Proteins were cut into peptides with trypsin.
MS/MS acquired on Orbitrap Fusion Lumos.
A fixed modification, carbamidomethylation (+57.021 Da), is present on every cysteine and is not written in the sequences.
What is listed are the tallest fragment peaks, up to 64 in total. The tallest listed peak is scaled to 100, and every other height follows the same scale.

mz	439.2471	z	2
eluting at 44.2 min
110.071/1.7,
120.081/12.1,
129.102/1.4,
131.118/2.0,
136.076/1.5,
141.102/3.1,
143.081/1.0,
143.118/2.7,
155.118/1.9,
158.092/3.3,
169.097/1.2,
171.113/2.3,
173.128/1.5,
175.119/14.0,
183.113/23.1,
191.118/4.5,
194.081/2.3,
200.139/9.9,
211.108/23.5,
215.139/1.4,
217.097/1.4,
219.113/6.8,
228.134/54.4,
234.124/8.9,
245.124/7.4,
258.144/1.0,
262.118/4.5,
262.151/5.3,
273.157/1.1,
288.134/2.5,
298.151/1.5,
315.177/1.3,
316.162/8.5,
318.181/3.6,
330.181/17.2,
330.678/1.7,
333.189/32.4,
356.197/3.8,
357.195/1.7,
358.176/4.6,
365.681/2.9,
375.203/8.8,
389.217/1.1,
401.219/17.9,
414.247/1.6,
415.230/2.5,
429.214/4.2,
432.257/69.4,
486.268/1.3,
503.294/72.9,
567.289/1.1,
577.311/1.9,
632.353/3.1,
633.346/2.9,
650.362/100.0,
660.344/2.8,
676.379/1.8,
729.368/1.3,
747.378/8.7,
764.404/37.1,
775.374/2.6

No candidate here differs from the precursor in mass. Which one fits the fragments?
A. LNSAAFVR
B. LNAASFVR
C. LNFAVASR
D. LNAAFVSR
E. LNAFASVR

Candidate C: LNFAVASR. Matched b and y ions stand at 4 for A, 4 for B, 9 for C, 5 for D and 5 for E.

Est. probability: 0.99
Fragment ions:
- y6, 650.362
- y5, 503.294
- y4, 432.257
- b2, 228.134
- y7, 764.404
- y3, 333.189
- b2-NH3, 211.108
- y1, 175.119
- imm(F), 120.081
- a2, 200.139
- int. NF-CO, 234.124
- b3, 375.203
- y7-NH3, 747.378
- y3-NH3, 316.162
- y2-NH3, 245.124
- int. FA, 219.113
- y2, 262.151
- b3-NH3, 358.176
- int. FA-CO, 191.118
- int. NF, 262.118
- b4-NH3, 429.214
- int. FAV, 318.181
- y1-NH3, 158.092
- y6-H2O, 632.353
- int. AV-CO, 143.118
- y4-NH3, 415.230
- int. AV, 171.113
- b3-H2O, 357.195
- y4-H2O, 414.247
- y3-H2O, 315.177
- y5-NH3, 486.268
- int. FAVA, 389.217
- int. VAS, 258.144